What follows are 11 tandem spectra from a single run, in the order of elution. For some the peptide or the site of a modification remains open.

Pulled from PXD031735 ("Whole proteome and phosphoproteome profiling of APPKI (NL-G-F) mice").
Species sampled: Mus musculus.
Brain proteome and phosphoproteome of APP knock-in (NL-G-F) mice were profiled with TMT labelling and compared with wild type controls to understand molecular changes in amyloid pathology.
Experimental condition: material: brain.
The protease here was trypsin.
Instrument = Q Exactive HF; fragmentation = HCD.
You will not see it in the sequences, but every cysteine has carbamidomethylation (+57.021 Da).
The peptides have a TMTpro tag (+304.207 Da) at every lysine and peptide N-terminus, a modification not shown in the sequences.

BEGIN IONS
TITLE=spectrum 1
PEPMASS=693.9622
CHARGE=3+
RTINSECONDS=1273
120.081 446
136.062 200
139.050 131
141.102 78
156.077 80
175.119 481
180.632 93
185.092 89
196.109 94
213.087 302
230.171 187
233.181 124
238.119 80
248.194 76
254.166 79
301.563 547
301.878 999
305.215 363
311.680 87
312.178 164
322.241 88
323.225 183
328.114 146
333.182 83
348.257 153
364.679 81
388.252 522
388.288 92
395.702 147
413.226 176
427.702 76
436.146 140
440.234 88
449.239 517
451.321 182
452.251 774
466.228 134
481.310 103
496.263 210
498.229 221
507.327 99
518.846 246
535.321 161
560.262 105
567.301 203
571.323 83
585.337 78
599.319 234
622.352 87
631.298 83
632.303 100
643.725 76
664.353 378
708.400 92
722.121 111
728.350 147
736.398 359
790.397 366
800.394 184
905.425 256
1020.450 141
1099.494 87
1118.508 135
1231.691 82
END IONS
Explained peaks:
120.081 → immonium F
305.215 → cleaved tag
395.702 → y4++
451.321 → y1
452.251 → b1
535.321 → b2-CH4SO
571.323 → a2
599.319 → b2
728.350 → b3
790.397 → y4
Peptide call: M[Oxidation]FES[Phospho]LDS[Phospho]SAT[Phospho]K (prob. 35%); M[Oxidation]FES[Phospho]LDS[Phospho]S[Phospho]ATK (prob. 25%); M[Oxidation]FES[Phospho]LDSS[Phospho]AT[Phospho]K (prob. 15%); M[Oxidation]FESLDS[Phospho]S[Phospho]AT[Phospho]K (prob. 15%)
Observed mass: 2078.865 Da

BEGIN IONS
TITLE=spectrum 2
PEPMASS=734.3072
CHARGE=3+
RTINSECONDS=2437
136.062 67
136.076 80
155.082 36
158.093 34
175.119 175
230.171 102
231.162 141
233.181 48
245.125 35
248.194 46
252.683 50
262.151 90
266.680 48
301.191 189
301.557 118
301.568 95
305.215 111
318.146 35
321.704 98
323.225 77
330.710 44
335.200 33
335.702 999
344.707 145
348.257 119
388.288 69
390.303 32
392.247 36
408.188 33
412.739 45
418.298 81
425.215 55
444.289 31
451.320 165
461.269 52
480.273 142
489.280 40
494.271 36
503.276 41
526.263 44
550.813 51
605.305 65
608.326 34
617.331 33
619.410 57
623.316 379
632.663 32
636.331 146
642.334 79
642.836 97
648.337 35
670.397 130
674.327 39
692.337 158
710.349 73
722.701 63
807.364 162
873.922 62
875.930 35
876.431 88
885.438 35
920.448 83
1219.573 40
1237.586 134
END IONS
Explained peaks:
136.076 → immonium Y
158.093 → y1-NH3
175.119 → y1
231.162 → b1++
245.125 → y2-NH3
262.151 → y2
266.680 → b2++
301.191 → b3-H3PO4++
305.215 → cleaved tag
318.146 → int PGY
408.188 → y3-NH3
425.215 → y3
526.263 → y4
605.305 → y5-H2O
623.316 → y5
692.337 → y6-H3PO4
807.364 → y7-H3PO4
920.448 → y8-H3PO4
1237.586 → y11-H3PO4
Peptide call: RAS[Phospho]S[Phospho]PGYIDS[Phospho]PTYSR (prob. 80%); RAS[Phospho]SPGY[Phospho]IDS[Phospho]PTYSR (prob. 15%)
Observed mass: 2199.900 Da

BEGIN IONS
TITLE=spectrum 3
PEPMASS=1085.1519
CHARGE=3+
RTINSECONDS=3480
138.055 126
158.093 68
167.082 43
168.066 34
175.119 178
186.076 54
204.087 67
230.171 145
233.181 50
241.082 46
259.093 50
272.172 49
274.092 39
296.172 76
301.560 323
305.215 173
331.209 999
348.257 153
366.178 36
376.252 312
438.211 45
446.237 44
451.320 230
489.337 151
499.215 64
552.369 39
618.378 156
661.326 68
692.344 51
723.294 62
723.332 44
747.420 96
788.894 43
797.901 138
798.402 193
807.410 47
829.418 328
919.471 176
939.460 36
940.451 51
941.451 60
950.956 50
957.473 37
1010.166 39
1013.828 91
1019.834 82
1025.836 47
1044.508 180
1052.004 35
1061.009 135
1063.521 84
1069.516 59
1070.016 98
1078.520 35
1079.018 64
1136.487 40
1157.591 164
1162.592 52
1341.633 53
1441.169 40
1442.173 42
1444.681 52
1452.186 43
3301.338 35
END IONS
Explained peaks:
158.093 → y1-NH3
175.119 → y1
241.082 → int EE-H2O
259.093 → int EE
305.215 → cleaved tag
331.209 → y3
348.257 → a1
376.252 → b1
446.237 → y4
489.337 → b2
499.215 → int PASQD
618.378 → b3
661.326 → y6
747.420 → b4
797.901 → y15-H3PO4++
798.402 → y15-H3PO4++ isotope
829.418 → y8
919.471 → b6
939.460 → y9-H2O
940.451 → y9-NH3
941.451 → y9-NH3 isotope
957.473 → y9
1044.508 → y10
1063.521 → b8
1157.591 → y11
1162.592 → b9
1341.633 → y13-H3PO4
Peptide call: ALEEGDGSVSGSS[Phospho]PRS[Phospho]DISQPASQDGVR via the M+1 peak (prob. 75%); ALEEGDGSVS[Phospho]GSSPRS[Phospho]DISQPASQDGVR via the M+1 peak (prob. 10%); ALEEGDGSVSGS[Phospho]SPRS[Phospho]DISQPASQDGVR via the M+1 peak (prob. 10%)
Observed mass: 3252.434 Da (M+1 peak)

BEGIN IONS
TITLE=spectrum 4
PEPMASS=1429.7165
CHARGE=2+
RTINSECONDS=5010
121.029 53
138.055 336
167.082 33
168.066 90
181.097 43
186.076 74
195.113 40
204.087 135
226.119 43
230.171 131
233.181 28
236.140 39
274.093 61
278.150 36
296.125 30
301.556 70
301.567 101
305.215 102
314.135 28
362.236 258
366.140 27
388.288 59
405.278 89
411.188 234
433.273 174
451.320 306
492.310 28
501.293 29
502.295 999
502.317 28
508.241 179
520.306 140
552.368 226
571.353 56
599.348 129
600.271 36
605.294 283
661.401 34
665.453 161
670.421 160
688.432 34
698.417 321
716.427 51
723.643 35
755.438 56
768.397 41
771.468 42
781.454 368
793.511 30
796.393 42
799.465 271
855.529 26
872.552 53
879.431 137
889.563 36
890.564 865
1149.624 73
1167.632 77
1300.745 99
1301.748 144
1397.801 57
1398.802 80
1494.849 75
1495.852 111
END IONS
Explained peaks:
195.113 → int PP
226.119 → int PQ
296.125 → int PTD-H2O
305.215 → cleaved tag
314.135 → int PTD
362.236 → b1
405.278 → a2
411.188 → int PPTD
433.273 → b2
451.320 → y1
502.295 → b3-H3PO4
508.241 → int PPPTD
552.368 → y2
599.348 → b4-H3PO4
600.271 → b3
605.294 → int PPPPTD
665.453 → y3
698.417 → b5-H3PO4
768.397 → a5
793.511 → y4
796.393 → b5
799.465 → b6-H3PO4
872.552 → y5-H2O
879.431 → b6-H2O
890.564 → y5
1300.745 → y9
1301.748 → y9 isotope
1397.801 → y10
1398.802 → y10 isotope
1494.849 → y11
1495.852 → y11 isotope
Peptide call: GAS[Phospho]PVTPSTT[Phospho]PPPPTDPQLTK via the M+1 peak (prob. 65%); GAS[Phospho]PVTPS[Phospho]TTPPPPTDPQLTK via the M+1 peak (prob. 15%); GAS[Phospho]PVTPST[Phospho]TPPPPTDPQLTK via the M+1 peak (prob. 15%)
Observed mass: 2857.418 Da (M+1 peak)

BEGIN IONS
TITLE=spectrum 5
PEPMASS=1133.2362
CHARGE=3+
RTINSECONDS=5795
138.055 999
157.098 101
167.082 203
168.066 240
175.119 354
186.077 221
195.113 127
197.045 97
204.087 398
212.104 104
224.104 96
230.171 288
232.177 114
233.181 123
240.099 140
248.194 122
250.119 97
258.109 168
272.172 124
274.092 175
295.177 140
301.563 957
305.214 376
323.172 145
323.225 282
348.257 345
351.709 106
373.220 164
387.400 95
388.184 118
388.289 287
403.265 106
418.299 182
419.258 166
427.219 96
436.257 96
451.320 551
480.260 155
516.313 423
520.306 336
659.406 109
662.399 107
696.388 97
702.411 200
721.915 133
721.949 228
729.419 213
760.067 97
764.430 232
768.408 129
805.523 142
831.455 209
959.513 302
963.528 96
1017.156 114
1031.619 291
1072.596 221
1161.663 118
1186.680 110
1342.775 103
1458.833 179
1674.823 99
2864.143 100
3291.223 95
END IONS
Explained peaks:
175.119 → y1
305.214 → cleaved tag
373.220 → y3
403.265 → y4++
419.258 → b1
516.313 → y6++
729.419 → y10++
805.523 → y4
1031.619 → y6
1342.775 → y9-H2O
Peptide call: NM[Oxidation]T[Phospho]VEQLLTGSPTS[Phospho]PTVEPEKPTR via the M+1 peak (prob. 20%); NM[Oxidation]T[Phospho]VEQLLTGS[Phospho]PTSPTVEPEKPTR via the M+1 peak (prob. 20%); NM[Oxidation]T[Phospho]VEQLLT[Phospho]GSPTSPTVEPEKPTR via the M+1 peak (prob. 10%); NM[Oxidation]T[Phospho]VEQLLTGSPT[Phospho]SPTVEPEKPTR via the M+1 peak (prob. 5%); something unlisted (prob. 45%)
Observed mass: 3396.687 Da (M+1 peak)

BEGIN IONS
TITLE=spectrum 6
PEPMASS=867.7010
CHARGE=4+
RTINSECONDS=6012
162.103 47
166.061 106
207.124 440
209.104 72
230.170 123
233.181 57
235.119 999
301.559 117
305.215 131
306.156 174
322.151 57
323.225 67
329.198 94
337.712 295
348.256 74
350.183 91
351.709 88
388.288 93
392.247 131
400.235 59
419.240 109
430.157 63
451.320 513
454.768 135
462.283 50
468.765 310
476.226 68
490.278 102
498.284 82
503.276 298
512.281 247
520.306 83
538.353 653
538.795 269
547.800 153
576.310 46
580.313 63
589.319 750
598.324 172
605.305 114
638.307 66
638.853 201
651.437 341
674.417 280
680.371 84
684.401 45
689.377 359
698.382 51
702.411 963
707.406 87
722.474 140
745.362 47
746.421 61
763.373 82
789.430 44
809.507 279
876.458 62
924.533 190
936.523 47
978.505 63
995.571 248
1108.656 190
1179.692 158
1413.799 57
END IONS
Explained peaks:
207.124 → int PH-CO
209.104 → int HA
235.119 → int PH
305.215 → cleaved tag
306.156 → int PHA
322.151 → int PHS
392.247 → b1
419.240 → int PHAL
451.320 → y1
468.765 → b6-H3PO4++
490.278 → int PHALA
498.284 → y7++
503.276 → b2-NH3
512.281 → b7-H3PO4++
520.306 → b2
538.353 → y2
547.800 → b8-H3PO4++
598.324 → b9-H3PO4++
605.305 → int PHALAD
638.307 → b9-H2O++
651.437 → y3
698.382 → b11-H3PO4++
702.411 → b4-H3PO4
707.406 → y11++
722.474 → y4
763.373 → b19+++
809.507 → y5
924.533 → y6
936.523 → b6-H3PO4
978.505 → b17-H3PO4++
995.571 → y7
1108.656 → y8
1179.692 → y9
1413.799 → y11
Peptide call: SQS[Phospho]LPHSATVTLSGTSDPHALADSALSK via the M+1 peak (prob. 99%)
Molecular formula: C133[13C]14H243N36[15N]4O53P; Explained intensity: 66%; Bond coverage: 12 of 27; Observed mass: 3466.775 Da (M+1 peak)

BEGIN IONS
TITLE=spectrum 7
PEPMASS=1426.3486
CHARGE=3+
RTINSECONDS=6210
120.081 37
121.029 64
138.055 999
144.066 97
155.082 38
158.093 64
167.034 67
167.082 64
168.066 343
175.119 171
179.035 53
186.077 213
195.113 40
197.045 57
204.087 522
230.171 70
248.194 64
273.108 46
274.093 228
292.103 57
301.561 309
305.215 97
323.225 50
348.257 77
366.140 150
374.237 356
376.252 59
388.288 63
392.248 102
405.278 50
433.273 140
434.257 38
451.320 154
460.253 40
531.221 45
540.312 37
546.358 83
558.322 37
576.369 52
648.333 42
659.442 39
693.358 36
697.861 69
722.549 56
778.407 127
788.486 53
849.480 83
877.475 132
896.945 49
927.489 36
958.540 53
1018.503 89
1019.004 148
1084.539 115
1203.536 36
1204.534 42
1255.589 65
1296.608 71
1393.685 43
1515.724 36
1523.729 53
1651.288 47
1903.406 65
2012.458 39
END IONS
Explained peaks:
120.081 → immonium F
158.093 → y1-NH3
175.119 → y1
305.215 → cleaved tag
558.322 → b3-H3PO4
697.861 → y13++
778.407 → b5-H3PO4
877.475 → b6-H3PO4
1018.503 → y20++
1019.004 → y20++ isotope
1084.539 → y10
1651.288 → y33++
Peptide call: S[Phospho]PSYGVPSAPPTLEGSAEEPFPGGGEGPRPGPSSEQLNR via the M+1 peak (prob. 30%); SPS[Phospho]YGVPSAPPTLEGSAEEPFPGGGEGPRPGPSSEQLNR via the M+1 peak (prob. 30%); something unlisted (prob. 40%)
Observed mass: 4276.024 Da (M+1 peak)

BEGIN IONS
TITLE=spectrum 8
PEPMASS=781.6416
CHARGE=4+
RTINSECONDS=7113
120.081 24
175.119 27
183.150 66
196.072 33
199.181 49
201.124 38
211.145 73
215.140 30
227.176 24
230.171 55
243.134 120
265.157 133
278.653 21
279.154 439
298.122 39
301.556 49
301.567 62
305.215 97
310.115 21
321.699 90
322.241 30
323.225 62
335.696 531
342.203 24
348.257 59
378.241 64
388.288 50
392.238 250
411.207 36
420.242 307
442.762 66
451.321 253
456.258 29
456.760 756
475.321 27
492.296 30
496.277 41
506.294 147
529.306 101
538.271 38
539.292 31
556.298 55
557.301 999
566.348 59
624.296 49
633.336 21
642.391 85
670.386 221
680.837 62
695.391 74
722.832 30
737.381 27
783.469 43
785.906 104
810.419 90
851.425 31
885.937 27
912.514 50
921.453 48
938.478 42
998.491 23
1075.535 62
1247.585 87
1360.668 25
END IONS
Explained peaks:
183.150 → int PL-CO
199.181 → int II-CO
211.145 → int PL
215.140 → int IE-CO
227.176 → int II
243.134 → int IE
279.154 → b2++
305.215 → cleaved tag
310.115 → int GDH
335.696 → b3++
342.203 → int IEV
392.238 → b4++
420.242 → b1
451.321 → y1
456.760 → b5++
496.277 → int PLIGD
506.294 → b6++
529.306 → a2
538.271 → y6++
539.292 → b2-H2O
557.301 → b2
566.348 → y2
624.296 → y8++
633.336 → int PLIGDH
642.391 → a3
670.386 → b3
680.837 → y9++
695.391 → y3
737.381 → y10++
783.469 → b4
785.906 → y11++
810.419 → y4
851.425 → y12++
885.937 → y13-H3PO4++
912.514 → b5
921.453 → y5-NH3
938.478 → y5
1075.535 → y6
1247.585 → y8
1360.668 → y9
Peptide call: DHIIEVVGSS[Phospho]MPLIGDHQDEDK via the M+1 peak (prob. 80%); DHIIEVVGS[Phospho]SMPLIGDHQDEDK via the M+1 peak (prob. 15%)
Observed mass: 3122.537 Da (M+1 peak)

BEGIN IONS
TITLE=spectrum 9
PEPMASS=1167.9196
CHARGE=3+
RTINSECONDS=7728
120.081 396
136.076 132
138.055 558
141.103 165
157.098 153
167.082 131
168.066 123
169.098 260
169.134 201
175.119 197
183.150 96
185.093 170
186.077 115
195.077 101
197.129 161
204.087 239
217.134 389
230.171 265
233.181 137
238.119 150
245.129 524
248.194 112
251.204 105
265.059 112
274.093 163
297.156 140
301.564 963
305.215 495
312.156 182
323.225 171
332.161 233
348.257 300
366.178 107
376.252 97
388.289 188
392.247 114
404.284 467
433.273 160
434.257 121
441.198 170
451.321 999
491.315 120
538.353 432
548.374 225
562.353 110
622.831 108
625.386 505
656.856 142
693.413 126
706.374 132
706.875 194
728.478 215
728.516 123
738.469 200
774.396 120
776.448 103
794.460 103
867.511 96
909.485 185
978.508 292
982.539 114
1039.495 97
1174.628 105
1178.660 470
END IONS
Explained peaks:
120.081 → immonium F
297.156 → int PAQ
305.215 → cleaved tag
312.156 → int PVD
332.161 → int SPF
404.284 → b1
434.257 → y5++
441.198 → int PVDE
451.321 → y1
491.315 → b2
538.353 → y2
625.386 → y3
693.413 → b4
738.469 → y4
776.448 → b5-H2O
794.460 → b5
867.511 → y5
909.485 → b6
978.508 → b7-H3PO4
982.539 → y6
1174.628 → b9-H3PO4
1178.660 → y8
Peptide call: VSTTTDS[Phospho]PVS[Phospho]PAQAASPFIPVDELSSK via the M+2 peak (prob. 60%); VSTTTDS[Phospho]PVSPAQAAS[Phospho]PFIPVDELSSK via the M+2 peak (prob. 35%)
Observed mass: 3500.737 Da (M+2 peak)

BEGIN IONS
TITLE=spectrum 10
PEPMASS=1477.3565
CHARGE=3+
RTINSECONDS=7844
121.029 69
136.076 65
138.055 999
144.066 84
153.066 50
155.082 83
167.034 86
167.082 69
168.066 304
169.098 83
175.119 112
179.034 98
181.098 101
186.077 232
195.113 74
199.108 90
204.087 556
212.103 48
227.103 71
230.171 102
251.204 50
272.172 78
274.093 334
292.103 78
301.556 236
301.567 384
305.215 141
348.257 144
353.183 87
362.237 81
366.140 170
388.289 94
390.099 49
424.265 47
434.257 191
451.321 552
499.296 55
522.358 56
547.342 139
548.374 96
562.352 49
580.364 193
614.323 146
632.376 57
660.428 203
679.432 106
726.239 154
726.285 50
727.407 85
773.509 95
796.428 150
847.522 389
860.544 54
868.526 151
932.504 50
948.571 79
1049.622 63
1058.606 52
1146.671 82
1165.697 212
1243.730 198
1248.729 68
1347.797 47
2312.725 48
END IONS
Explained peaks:
136.076 → immonium Y
305.215 → cleaved tag
362.237 → b1
424.265 → y5++
451.321 → y1
499.296 → b2
562.352 → y2-H2O
580.364 → y2
614.323 → b3
679.432 → y3
727.407 → b4
796.428 → b5-H3PO4
847.522 → y5
948.571 → y6
1049.622 → y7
1146.671 → y8
1243.730 → y9
Peptide call: GHDLS[Phospho]PLAS[Phospho]DILTNTSGSM[Oxidation]DEGDDYLPPTTPAVEK via the M+2 peak (prob. 15%); GHDLS[Phospho]PLASDILTNTS[Phospho]GSM[Oxidation]DEGDDYLPPTTPAVEK via the M+2 peak (prob. 15%); GHDLS[Phospho]PLASDILTNTSGS[Phospho]M[Oxidation]DEGDDYLPPTTPAVEK via the M+2 peak (prob. 15%); GHDLS[Phospho]PLASDILT[Phospho]NTSGSM[Oxidation]DEGDDYLPPTTPAVEK via the M+2 peak (prob. 10%); something unlisted (prob. 45%)
Observed mass: 4429.048 Da (M+2 peak)

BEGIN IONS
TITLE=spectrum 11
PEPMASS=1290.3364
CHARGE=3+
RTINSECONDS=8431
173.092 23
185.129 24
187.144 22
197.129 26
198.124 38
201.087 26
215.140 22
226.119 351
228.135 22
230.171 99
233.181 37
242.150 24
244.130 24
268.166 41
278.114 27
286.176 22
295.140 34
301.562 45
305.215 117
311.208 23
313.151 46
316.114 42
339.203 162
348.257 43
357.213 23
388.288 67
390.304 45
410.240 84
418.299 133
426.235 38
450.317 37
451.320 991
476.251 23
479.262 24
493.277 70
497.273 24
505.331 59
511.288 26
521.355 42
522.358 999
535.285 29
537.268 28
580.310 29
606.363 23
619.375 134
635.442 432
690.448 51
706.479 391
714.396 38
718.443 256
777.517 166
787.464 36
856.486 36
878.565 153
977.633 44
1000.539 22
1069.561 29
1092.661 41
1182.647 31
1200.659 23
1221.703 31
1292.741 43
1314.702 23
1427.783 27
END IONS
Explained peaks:
173.092 → int TA
185.129 → int LA
198.124 → int PQ-CO
201.087 → int AE
226.119 → int PQ
228.135 → int IN
242.150 → int QL
244.130 → int TAA
295.140 → int SPQ-H2O
305.215 → cleaved tag
313.151 → int SPQ
316.114 → int AED
339.203 → int PQL
357.213 → int TAAL
390.304 → a1
410.240 → int PQLA
418.299 → b1
426.235 → int SPQL
451.320 → y1
505.331 → b2
522.358 → y2
619.375 → b3
635.442 → y3
690.448 → a4
706.479 → y4
718.443 → b4
777.517 → y5
787.464 → b5-H3PO4
878.565 → y6
977.633 → y7
1092.661 → y8
1221.703 → y9
1292.741 → y10
Peptide call: LSNVS[Phospho]SSGSINLLESPQLAT[Phospho]LAEDVTAALAK via the M+1 peak (prob. 15%); LSNVS[Phospho]SSGSINLLES[Phospho]PQLATLAEDVTAALAK via the M+1 peak (prob. 15%); LSNVSS[Phospho]SGSINLLESPQLAT[Phospho]LAEDVTAALAK via the M+1 peak (prob. 15%); LSNVSS[Phospho]SGSINLLES[Phospho]PQLATLAEDVTAALAK via the M+1 peak (prob. 15%); something unlisted (prob. 40%)
Observed mass: 3867.987 Da (M+1 peak)